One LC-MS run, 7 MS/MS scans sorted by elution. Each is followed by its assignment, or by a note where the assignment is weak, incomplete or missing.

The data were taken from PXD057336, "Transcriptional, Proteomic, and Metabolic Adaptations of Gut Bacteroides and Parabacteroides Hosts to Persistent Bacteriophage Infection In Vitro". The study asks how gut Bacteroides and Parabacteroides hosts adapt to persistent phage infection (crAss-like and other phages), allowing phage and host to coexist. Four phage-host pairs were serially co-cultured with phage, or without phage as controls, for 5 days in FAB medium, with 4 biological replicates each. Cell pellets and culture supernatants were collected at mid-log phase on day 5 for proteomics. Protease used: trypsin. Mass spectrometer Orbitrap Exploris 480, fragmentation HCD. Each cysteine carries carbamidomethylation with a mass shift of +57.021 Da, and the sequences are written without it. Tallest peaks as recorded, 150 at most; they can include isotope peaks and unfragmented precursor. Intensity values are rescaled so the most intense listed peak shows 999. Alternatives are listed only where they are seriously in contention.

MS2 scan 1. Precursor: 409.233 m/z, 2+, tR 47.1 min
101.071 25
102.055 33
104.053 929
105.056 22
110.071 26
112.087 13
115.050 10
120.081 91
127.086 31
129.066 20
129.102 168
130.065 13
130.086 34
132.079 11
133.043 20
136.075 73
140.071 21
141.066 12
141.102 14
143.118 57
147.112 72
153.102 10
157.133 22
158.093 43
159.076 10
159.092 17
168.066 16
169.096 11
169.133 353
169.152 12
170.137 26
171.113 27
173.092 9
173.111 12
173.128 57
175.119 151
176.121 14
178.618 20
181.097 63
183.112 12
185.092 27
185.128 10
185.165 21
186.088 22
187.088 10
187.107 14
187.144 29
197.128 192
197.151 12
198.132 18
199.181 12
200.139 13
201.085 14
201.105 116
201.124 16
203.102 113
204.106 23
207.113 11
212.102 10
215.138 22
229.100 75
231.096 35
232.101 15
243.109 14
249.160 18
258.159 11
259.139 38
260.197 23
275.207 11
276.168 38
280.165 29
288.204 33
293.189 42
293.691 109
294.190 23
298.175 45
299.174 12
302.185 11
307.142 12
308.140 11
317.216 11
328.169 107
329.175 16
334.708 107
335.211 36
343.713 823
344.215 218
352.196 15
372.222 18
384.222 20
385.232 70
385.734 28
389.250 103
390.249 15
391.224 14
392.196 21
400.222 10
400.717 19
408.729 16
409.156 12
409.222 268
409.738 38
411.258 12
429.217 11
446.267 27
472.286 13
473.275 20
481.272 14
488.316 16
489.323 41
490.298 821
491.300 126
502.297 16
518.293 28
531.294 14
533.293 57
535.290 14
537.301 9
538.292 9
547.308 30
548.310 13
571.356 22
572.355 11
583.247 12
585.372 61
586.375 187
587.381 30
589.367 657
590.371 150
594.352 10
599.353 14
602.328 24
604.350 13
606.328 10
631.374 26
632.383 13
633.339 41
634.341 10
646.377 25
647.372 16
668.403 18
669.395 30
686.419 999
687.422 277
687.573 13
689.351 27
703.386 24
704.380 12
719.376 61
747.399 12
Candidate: MPVTITR
Chance of being right: 99%
Runners-up: n/a
Explained intensity: 69%
Backbone bonds with an ion: 6 of 6
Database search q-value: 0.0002
Observed mass: 816.451 Da
Fragment matches:
175.119 y1
276.168 y2
389.250 y3
490.298 y4
589.367 y5
686.419 y6
343.713 y6^2
229.100 b2
328.169 b3
429.217 b4
158.093 y1-NH3
258.159 y2-H2O
259.139 y2-NH3
372.222 y3-NH3
472.286 y4-H2O
473.275 y4-NH3
571.356 y5-H2O
668.403 y6-H2O
669.395 y6-NH3
334.708 y6-H2O^2
201.105 a2
400.717 p-NH3^2
169.133 internal PV-CO
173.128 internal VT-CO
183.112 internal VT-H2O
187.144 internal TI-CO
197.128 internal PV
201.124 internal VT
215.138 internal TI
280.165 internal PVT-H2O
298.175 internal PVT
411.258 internal PVTI
104.053 immonium M
112.087 immonium R-NH3
105.056 immonium M iso1
170.137 internal PV-CO iso1
176.121 y1 iso1
198.132 internal PV iso1
329.175 b3 iso1
335.211 y6-H2O^2 iso1
344.215 y6^2 iso1
491.300 y4 iso1
572.355 y5-H2O iso1
590.371 y5 iso1
687.422 y6 iso1

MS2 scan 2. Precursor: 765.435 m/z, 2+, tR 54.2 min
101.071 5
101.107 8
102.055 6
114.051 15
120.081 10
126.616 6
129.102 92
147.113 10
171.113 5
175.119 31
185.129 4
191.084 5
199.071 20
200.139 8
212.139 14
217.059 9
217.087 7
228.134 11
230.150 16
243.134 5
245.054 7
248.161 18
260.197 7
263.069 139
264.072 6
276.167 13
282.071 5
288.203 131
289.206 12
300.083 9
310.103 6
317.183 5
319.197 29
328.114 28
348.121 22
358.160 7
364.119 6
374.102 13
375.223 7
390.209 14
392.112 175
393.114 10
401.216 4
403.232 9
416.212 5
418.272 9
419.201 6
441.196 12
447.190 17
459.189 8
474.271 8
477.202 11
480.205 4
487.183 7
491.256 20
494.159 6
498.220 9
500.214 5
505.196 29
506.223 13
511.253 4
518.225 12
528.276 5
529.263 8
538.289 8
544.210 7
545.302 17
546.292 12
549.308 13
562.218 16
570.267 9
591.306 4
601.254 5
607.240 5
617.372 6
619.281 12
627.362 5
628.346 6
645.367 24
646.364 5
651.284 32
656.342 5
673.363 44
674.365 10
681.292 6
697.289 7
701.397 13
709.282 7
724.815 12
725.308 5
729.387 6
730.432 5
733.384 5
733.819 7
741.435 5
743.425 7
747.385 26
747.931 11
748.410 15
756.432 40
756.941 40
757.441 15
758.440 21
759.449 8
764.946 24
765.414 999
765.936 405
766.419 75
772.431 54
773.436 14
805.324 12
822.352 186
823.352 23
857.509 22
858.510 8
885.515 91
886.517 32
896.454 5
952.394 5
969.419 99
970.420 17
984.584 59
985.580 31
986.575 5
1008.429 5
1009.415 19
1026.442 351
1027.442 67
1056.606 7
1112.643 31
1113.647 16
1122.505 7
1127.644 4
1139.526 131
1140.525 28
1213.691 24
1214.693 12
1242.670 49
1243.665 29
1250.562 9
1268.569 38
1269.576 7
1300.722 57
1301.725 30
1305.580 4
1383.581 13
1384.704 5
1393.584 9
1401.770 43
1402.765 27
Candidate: KTSTQVLVQAADLR
Chance of being right: 99%
Runners-up: n/a
Explained intensity: 22%
Backbone bonds with an ion: 13 of 13
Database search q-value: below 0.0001
Observed mass: 1528.855 Da
Fragment matches:
175.119 y1
288.203 y2
403.232 y3
474.271 y4
545.302 y5
673.363 y6
772.431 y7
885.515 y8
984.584 y9
1112.643 y10
1213.691 y11
1300.722 y12
1401.770 y13
230.150 b2
317.183 b3
546.292 b5
758.440 b7
857.509 b8
1056.606 b10
1127.644 b11
1242.670 b12
656.342 y6-NH3
212.139 b2-H2O
528.276 b5-H2O
529.263 b5-NH3
101.107 a1
756.432 p-H2O^2
416.212 internal STQV
101.071 immonium Q
289.206 y2 iso1
674.365 y6 iso1
759.449 b7 iso1
773.436 y7 iso1
858.510 b8 iso1
886.517 y8 iso1
985.580 y9 iso1
986.575 y9 iso2
1113.647 y10 iso1
1214.693 y11 iso1
1243.665 b12 iso1
1301.725 y12 iso1
1402.765 y13 iso1
Looks chimeric with: M[Oxidation]DELGFGNCTNTR, charge 2, m/z 765.82; its peaks: b2 263.069, y2 276.167, y3 390.209, b3 392.112, y4 491.256, b4 505.196, b5 562.218, y5 651.284, b6 709.282, y7 822.352, y8 969.419, y9 1026.442, y10 1139.526, y11 1268.569

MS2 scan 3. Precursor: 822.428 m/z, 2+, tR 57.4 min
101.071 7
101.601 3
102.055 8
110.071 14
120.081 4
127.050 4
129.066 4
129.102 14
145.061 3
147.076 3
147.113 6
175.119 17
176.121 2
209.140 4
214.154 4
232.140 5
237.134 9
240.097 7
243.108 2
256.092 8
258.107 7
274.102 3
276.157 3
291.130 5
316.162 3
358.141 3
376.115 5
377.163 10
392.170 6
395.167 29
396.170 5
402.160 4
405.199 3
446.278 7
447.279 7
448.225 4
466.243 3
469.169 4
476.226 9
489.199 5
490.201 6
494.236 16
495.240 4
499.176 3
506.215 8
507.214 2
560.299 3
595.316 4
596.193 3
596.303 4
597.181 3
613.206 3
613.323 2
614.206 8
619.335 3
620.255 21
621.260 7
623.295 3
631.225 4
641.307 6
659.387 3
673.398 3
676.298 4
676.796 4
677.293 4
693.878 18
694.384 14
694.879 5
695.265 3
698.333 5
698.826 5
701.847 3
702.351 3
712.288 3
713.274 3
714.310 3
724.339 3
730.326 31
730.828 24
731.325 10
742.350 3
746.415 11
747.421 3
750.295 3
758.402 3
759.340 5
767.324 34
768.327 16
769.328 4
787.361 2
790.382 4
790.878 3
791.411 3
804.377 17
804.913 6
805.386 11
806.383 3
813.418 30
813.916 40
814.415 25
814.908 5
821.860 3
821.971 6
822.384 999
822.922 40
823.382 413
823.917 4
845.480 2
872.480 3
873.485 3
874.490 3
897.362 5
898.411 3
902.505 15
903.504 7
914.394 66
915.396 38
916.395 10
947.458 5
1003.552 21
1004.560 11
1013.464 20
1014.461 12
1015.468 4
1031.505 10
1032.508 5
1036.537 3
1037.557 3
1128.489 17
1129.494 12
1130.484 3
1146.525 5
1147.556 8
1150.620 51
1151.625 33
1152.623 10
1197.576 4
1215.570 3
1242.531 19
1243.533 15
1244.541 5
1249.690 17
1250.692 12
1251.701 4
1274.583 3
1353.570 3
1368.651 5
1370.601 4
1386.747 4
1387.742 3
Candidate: EQHVFTGVSGTNVLR
Chance of being right: 99%
Runners-up: n/a
Explained intensity: 18%
Backbone bonds with an ion: 9 of 14
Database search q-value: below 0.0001
Observed mass: 1642.841 Da
Fragment matches:
175.119 y1
659.387 y6
746.415 y7
845.480 y8
902.505 y9
1003.552 y10
1150.620 y11
1249.690 y12
1386.747 y13
693.878 y13^2
258.107 b2
395.167 b3
494.236 b4
641.307 b5
742.350 b6
240.097 b2-H2O
476.226 b4-H2O
623.295 b5-H2O
724.339 b6-H2O
102.055 a1
466.243 a4
813.418 p-H2O^2
813.916 p-NH3^2
101.071 immonium Q
110.071 immonium H
120.081 immonium F
176.121 y1 iso1
396.170 b3 iso1
495.240 b4 iso1
694.384 y13^2 iso1
747.421 y7 iso1
814.415 p-NH3^2 iso1
903.504 y9 iso1
1004.560 y10 iso1
1151.625 y11 iso1
1152.623 y11 iso2
1250.692 y12 iso1
1251.701 y12 iso2
1387.742 y13 iso1
Looks chimeric with: GSEQNDVFFNNCGR, charge 2, m/z 822.35; its peaks: b2 145.061, y2 232.140, b3 274.102, y3 392.170, b4 402.160, y4 506.215, y5 620.255, y6 767.324, y7 914.394, y8 1013.464, y9 1128.489, y10 1242.531

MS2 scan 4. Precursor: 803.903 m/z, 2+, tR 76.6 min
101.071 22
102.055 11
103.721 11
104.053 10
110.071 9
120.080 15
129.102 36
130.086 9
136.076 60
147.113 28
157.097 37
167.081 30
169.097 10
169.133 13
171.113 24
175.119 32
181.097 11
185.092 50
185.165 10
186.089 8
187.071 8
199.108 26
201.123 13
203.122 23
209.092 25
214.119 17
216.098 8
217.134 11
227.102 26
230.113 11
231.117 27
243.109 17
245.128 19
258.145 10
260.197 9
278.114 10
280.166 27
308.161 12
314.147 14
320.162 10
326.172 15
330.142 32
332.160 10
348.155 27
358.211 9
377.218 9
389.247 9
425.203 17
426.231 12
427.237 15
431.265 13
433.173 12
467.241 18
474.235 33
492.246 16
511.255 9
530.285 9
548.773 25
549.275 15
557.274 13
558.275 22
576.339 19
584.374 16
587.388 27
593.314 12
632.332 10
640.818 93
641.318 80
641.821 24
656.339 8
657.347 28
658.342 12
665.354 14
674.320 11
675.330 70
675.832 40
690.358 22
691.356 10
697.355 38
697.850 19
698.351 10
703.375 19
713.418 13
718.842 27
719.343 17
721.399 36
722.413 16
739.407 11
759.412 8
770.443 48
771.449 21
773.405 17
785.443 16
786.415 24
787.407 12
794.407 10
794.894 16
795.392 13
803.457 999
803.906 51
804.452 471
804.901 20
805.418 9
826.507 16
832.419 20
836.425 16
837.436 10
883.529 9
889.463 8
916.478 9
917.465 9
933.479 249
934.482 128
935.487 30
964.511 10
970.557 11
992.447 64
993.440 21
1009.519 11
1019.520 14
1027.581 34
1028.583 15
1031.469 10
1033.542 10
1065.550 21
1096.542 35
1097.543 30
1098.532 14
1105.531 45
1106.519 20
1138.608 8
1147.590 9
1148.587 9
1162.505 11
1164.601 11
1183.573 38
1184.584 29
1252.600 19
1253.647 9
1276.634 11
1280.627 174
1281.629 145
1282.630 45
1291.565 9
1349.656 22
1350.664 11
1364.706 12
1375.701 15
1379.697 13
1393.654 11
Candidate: VASPFLCEAQESLR
Chance of being right: 90%
Runners-up: n/a
Explained intensity: 10%
Backbone bonds with an ion: 9 of 13
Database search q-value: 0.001
Observed mass: 1605.791 Da
Fragment matches:
175.119 y1
632.332 y5
703.375 y6
832.419 y7
992.447 y8
1105.531 y9
1252.600 y10
1349.656 y11
675.330 y11^2
718.842 y12^2
171.113 b2
258.145 b3
358.211 y3-NH3
794.894 p-H2O^2
101.071 immonium Q
102.055 immonium E
120.080 immonium F
675.832 y11^2 iso1
719.343 y12^2 iso1
795.392 p-H2O^2 iso1
1350.664 y11 iso1
Looks chimeric with: EPVPSYPDANFTIR, charge 2, m/z 803.40; its peaks: b2 227.102, b3 326.172, y6 721.399, y7 836.425, y8 933.479, y9 1096.542, y10 1183.573, y11 1280.627, y12 1379.697

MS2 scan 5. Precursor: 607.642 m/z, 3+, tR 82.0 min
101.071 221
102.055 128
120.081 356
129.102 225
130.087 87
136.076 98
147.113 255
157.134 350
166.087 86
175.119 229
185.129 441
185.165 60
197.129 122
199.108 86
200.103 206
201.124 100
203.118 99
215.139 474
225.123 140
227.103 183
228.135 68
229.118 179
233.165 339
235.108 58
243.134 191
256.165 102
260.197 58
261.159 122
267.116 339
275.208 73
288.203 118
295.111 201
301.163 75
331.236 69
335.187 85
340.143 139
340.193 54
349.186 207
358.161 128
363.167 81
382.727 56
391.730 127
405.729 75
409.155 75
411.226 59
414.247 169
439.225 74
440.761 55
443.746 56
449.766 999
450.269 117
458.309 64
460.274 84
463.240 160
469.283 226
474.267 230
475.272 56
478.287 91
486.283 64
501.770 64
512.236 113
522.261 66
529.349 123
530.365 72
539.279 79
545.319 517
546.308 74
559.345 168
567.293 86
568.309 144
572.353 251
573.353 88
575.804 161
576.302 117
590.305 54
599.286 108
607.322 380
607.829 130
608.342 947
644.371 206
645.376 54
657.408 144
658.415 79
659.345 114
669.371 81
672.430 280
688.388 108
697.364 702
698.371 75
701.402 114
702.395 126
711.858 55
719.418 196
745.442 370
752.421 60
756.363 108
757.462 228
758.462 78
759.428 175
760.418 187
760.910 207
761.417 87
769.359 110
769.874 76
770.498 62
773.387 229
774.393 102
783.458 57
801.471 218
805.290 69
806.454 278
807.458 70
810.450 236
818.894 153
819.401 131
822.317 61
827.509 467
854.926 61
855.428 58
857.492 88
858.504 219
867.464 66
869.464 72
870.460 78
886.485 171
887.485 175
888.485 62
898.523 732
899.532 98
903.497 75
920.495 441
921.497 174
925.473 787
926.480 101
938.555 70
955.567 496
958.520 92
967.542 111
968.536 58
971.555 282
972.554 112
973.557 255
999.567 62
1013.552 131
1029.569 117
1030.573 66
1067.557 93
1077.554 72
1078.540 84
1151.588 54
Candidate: LAVDEEMM[Oxidation]NEIAAIKK
Chance of being right: 55%
Runners-up: LAVDEEM[Oxidation]MNEIAAIKK [35%]
Protein match: Signal recognition particle protein (ffh, A0A139KM24)
Protein positions: 194-209
Observed mass: 1819.904 Da
Fragment matches, assuming the first:
147.113 y1
275.208 y2
530.365 y5
711.858 y12^2
769.359 y13^2
818.894 y14^2
185.129 b2
129.102 y1-H2O
130.087 y1-NH3
157.134 a2
102.055 immonium E
819.401 y14^2 iso1
Looks chimeric with: SGRLPGELDPEIVELAK, charge 3, m/z 608.34; its peaks: b3 301.163, y3 331.236, b4 414.247, y4 460.274, y5 559.345, y6 672.430, b7 697.364, y7 801.471, b8 810.450, y8 898.523, b9 925.473, y9 1013.552

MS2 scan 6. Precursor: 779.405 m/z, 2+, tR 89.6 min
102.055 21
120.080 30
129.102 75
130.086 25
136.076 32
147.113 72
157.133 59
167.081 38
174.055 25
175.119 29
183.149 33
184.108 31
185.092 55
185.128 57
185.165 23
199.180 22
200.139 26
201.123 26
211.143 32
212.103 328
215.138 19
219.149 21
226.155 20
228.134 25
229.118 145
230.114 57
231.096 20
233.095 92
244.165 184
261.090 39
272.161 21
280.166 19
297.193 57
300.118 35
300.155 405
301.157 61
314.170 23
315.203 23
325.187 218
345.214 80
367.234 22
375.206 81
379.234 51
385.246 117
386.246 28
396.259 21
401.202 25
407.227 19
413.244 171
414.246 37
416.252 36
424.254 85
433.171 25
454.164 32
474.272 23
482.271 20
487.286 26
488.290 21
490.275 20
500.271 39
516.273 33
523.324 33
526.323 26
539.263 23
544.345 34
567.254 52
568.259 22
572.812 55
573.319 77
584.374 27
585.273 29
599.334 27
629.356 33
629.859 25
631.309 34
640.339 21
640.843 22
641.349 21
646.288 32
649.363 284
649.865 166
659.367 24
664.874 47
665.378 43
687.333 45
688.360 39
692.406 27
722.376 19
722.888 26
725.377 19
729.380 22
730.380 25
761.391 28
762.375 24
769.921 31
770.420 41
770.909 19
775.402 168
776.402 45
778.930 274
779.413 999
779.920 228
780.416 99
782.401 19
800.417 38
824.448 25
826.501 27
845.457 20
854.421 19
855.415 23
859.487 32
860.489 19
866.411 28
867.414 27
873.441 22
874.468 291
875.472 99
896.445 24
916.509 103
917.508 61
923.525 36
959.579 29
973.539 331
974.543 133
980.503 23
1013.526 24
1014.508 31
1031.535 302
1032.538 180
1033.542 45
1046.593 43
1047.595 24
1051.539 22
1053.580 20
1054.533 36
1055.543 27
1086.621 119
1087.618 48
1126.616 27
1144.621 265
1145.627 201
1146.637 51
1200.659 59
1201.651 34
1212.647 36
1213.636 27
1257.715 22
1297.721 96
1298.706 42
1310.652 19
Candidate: EMPNIVVSDVVMPK
Chance of being right: 99%
Runners-up: n/a
Explained intensity: 30%
Backbone bonds with an ion: 10 of 13
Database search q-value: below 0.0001
Observed mass: 1556.795 Da
Fragment matches:
147.113 y1
244.165 y2
375.206 y3
474.272 y4
775.402 y7
874.468 y8
973.539 y9
1086.621 y10
1200.659 y11
1297.721 y12
649.363 y12^2
261.090 b2
585.273 b5
129.102 y1-H2O
130.086 y1-NH3
226.155 y2-H2O
640.843 y12-NH3^2
567.254 b5-H2O
102.055 a1
233.095 a2
314.170 internal DVV
325.187 internal PNI
401.202 internal VVSD
424.254 internal PNIV
523.324 internal PNIVV
568.259 b5-H2O iso1
641.349 y12-NH3^2 iso1
649.865 y12^2 iso1
776.402 y7 iso1
875.472 y8 iso1
974.543 y9 iso1
1087.618 y10 iso1

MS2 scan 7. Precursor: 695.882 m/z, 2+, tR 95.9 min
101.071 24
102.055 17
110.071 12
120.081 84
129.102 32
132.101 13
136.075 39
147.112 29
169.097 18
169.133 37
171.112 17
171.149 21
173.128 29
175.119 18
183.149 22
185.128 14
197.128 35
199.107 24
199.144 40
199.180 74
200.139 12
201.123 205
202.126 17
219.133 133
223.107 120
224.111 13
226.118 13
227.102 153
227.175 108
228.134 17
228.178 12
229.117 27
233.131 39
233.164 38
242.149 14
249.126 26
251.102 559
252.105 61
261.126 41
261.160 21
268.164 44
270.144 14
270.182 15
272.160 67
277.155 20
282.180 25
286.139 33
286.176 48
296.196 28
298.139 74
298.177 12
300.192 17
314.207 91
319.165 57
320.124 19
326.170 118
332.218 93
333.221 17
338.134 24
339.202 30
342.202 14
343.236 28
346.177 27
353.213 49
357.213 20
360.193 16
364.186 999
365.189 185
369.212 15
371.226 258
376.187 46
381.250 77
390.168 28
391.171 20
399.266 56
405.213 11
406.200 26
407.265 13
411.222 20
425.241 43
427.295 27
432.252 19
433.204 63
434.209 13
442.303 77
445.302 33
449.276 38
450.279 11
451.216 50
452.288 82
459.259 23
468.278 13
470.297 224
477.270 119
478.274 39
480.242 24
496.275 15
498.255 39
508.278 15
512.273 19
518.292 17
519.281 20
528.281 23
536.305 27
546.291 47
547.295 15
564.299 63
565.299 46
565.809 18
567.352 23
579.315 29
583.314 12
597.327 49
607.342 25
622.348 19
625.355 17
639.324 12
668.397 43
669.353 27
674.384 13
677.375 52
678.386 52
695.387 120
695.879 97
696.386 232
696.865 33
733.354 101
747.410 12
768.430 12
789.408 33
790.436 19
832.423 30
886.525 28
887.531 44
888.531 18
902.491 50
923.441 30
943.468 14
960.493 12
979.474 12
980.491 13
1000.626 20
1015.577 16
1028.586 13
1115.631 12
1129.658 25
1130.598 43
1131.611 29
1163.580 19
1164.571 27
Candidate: FLDILDELREK
Chance of being right: 90%
Runners-up: n/a
Explained intensity: 8%
Backbone bonds with an ion: 8 of 10
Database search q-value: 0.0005
Observed mass: 1389.749 Da
Fragment matches:
147.112 y1
432.252 y3
674.384 y5
789.408 y6
902.491 y7
1015.577 y8
1130.598 y9
565.809 y9^2
622.348 y10^2
261.160 b2
376.187 b3
129.102 y1-H2O
233.164 a2
695.879 p^2
102.055 immonium E
120.081 immonium F
1131.611 y9 iso1
Looks chimeric with: DLGFQVPDINM[Oxidation]K, charge 2, m/z 696.84; its peaks: b2 229.117, b3 286.139, b4 433.204, y6 733.354, y7 832.423, y10 1164.571